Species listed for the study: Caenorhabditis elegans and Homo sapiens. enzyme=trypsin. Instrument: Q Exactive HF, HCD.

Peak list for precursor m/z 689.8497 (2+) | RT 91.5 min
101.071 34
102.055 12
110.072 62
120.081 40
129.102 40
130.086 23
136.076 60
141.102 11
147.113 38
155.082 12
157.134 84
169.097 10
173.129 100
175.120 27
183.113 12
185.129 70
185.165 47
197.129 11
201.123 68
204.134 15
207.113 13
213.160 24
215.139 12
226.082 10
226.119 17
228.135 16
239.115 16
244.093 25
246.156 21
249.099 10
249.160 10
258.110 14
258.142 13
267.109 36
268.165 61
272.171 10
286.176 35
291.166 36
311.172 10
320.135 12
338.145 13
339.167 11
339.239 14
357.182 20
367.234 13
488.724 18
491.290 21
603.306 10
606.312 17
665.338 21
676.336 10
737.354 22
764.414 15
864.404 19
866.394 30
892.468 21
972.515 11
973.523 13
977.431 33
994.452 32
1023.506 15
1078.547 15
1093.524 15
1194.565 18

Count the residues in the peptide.
It has 13 residues.

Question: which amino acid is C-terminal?
Residue: lysine (K).

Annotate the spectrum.
147.113 y1 | 204.134 y2 | 291.166 y3 | 491.290 y5 | 606.312 y6 | 737.354 y7 | 866.394 y8 | 994.452 y9 | 1093.524 y10 | 1194.565 y11 | 185.129 b2 | 286.176 b3 | 129.102 y1-18 | 130.086 y1-17 | 977.431 y9-17 | 488.724 y9-18(2+) | 268.165 b3-18 | 367.234 b4-18 | 157.134 a2 | 101.071 Imm-Q | 102.055 Imm-E

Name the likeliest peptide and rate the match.
1. ALTVQEMDSLSGK - confident

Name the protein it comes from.
Uncharacterized protein R05D3.9 (R05D3.9/R05D3.10, P34542, Caenorhabditis elegans), residues 202 to 214.

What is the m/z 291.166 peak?
The ion at m/z 291.166 is y3, corresponding to the last 3 residues (SGK), charge 1+.

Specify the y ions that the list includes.
y1, y2, y3, y5, y6, y7, y8, y9, y10 and y11.